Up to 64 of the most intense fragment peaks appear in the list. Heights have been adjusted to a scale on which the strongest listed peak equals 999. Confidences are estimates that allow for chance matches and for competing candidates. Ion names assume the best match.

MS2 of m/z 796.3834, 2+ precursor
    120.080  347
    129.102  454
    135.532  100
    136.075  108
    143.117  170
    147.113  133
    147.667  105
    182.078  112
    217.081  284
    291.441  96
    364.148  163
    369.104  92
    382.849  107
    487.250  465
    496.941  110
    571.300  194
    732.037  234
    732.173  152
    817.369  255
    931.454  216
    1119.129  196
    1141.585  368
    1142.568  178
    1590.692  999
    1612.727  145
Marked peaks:
- y1, 147.11
- y4, 487.25
- y9, 931.45
- y11, 1141.59
- y11 2+, 571.30
- b2, 217.08
- b3, 364.15
- y1-H2O, 129.10
- imm(F), 120.08
Proposed sequence: SEFSPLASNATPE[Carbamidomethyl]GK (40%)

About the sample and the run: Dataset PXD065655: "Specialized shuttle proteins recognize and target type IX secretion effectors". The material is from Flavobacterium johnsoniae. Recorded for this sample: strain: CJ1827 (streptomycin-resistant derivative of ATCC 17061); material: cell lysate; medium: Casitone Yeast Extract (CYE); extract: anti-GFP co-immunoprecipitation after DSSO cross-linking. Cleavage enzyme: trypsin. Acquisition was done on Q Exactive Plus. Multiply charged fragments may be listed at their singly charged m/z, since the data were charge-deconvoluted.